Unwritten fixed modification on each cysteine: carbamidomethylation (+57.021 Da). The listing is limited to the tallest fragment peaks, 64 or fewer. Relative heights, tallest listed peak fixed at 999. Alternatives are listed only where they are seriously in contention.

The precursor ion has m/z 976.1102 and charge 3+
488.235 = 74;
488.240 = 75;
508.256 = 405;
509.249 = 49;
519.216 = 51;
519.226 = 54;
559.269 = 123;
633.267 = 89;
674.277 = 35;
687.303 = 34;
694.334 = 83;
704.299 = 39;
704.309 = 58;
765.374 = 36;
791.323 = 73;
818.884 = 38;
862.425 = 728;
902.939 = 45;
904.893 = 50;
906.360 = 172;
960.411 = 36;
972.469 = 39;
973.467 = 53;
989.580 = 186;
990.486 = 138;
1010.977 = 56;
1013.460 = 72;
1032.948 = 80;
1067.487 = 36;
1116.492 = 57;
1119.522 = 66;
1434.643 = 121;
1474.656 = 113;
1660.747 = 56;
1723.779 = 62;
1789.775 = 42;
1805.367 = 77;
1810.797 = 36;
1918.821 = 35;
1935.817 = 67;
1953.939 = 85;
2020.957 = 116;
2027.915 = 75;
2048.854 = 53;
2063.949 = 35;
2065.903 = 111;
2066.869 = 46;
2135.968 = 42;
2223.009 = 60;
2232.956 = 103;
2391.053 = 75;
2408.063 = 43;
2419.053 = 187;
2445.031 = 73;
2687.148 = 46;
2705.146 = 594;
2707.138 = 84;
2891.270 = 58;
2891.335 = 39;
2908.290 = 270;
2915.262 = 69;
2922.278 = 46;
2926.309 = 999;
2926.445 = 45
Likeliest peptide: SM[Oxidation]VNANASDPLSSTTWEEQPAWSVM[Oxidation]R (firm, 99%)
Modified residues: oxidation on M2 and oxidation on M25; Calculated monoisotopic mass: 2925.2909 Da; Error: +6.1 ppm; Explained intensity: 59%; Backbone bonds with an ion: 15 of 25; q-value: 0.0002; Protein: Tail fiber protein (A0AB39AI84); Measured neutral mass: 2925.309 Da; Residues the ladder does not order: S1-A5, P10-L11, W16-E17, S23-R26
Peak identities:
488.235 = 74 = ?;
488.240 = 75 = ?;
508.256 = 405 = y4;
509.249 = 49 = ?;
519.216 = 51 = ?;
519.226 = 54 = b5;
559.269 = 123 = ?;
633.267 = 89 = b6;
674.277 = 35 = ?;
687.303 = 34 = ?;
694.334 = 83 = y5;
704.299 = 39 = b7;
704.309 = 58 = ?;
765.374 = 36 = y6;
791.323 = 73 = b8;
818.884 = 38 = y13^2;
862.425 = 728 = y7;
902.939 = 45 = ?;
904.893 = 50 = ?;
906.360 = 172 = b9;
960.411 = 36 = ?;
972.469 = 39 = y8-18;
973.467 = 53 = y8-17;
989.580 = 186 = ?;
990.486 = 138 = y8;
1010.977 = 56 = y17^2;
1013.460 = 72 = ?;
1032.948 = 80 = ?;
1067.487 = 36 = ?;
1116.492 = 57 = b11;
1119.522 = 66 = y9;
1434.643 = 121 = y11;
1474.656 = 113 = b15-18;
1660.747 = 56 = b16-18;
1723.779 = 62 = y14;
1789.775 = 42 = b17-18;
1805.367 = 77 = ?;
1810.797 = 36 = y15;
1918.821 = 35 = b18-18;
1935.817 = 67 = ?;
1953.939 = 85 = ?;
2020.957 = 116 = y17;
2027.915 = 75 = ?;
2048.854 = 53 = ?;
2063.949 = 35 = ?;
2065.903 = 111 = ?;
2066.869 = 46 = ?;
2135.968 = 42 = y18;
2223.009 = 60 = y19;
2232.956 = 103 = b21;
2391.053 = 75 = y21-17;
2408.063 = 43 = y21;
2419.053 = 187 = b22;
2445.031 = 73 = ?;
2687.148 = 46 = ?;
2705.146 = 594 = ?;
2707.138 = 84 = ?;
2891.270 = 58 = ?;
2891.335 = 39 = ?;
2908.290 = 270 = ?;
2915.262 = 69 = ?;
2922.278 = 46 = ?;
2926.309 = 999 = p;
2926.445 = 45 = ?

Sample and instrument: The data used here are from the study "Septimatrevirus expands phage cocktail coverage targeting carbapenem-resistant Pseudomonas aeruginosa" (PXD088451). Digestion enzyme: trypsin. These spectra were measured on timsTOF HT.